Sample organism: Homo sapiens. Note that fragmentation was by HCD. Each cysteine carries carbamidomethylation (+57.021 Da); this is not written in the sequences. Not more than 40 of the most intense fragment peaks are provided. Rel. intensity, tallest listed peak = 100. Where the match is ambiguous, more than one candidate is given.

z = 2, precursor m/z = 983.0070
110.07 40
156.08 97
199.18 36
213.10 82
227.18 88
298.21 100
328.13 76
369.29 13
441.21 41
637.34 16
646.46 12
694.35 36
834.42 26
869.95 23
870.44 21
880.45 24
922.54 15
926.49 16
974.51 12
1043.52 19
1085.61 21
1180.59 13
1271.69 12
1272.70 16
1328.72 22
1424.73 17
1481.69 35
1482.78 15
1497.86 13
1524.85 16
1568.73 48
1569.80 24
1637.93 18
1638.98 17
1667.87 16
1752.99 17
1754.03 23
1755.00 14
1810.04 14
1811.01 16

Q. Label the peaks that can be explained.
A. 298.21 -> b3; 156.08 -> y1; 227.18 -> b2; 213.10 -> y2; 328.13 -> y3; 1568.73 -> y14; 441.21 -> y4; 110.07 -> H immonium; 694.35 -> y7; 199.18 -> a2; 1481.69 -> y13

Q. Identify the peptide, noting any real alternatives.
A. LLAVSGPFHYWGPVIDGH
Confidence: 0.99
Also possible: none found